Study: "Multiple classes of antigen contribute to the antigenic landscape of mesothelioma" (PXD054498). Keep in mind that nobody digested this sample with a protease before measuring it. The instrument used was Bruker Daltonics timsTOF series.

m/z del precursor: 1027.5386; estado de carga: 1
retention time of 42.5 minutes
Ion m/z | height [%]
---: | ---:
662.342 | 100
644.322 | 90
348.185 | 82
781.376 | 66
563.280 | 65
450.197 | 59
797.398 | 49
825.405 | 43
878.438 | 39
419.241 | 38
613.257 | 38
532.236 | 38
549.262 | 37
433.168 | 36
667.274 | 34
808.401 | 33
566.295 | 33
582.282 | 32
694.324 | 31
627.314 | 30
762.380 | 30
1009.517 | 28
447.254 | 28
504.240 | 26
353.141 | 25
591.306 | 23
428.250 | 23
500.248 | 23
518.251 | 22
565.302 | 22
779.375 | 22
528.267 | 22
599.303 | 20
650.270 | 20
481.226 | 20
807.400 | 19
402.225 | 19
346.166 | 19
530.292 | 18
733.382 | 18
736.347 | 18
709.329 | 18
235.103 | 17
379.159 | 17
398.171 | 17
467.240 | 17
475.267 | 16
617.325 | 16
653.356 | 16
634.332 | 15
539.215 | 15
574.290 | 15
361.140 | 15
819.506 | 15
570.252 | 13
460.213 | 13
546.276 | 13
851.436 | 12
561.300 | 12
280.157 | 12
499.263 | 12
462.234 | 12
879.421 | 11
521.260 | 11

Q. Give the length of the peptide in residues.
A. 9 residues in total.

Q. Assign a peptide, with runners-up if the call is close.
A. AYLVNTYAL
Assignment confidence: almost certain
Competing matches: n/a

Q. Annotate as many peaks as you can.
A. 662.342 is b6, 644.322 is b6-H2O, 348.185 is b3, 563.280 is y5-H2O, 450.197 is internal-NTYA, 797.398 is a7, 825.405 is b7, 878.438 is b8-H2O, 808.401 is b7-NH3, 1009.517 is precursor-H2O, 447.254 is b4, 428.250 is internal-LVNT, 807.400 is b7-H2O, 235.103 is b2, 379.159 is internal-NTY, 467.240 is y4, 361.140 is internal-NTY-H2O, 561.300 is b5, 879.421 is b8-NH3

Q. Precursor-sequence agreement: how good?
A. The calculated value is m/z 1027.5459, and the resulting error is -7.1 ppm.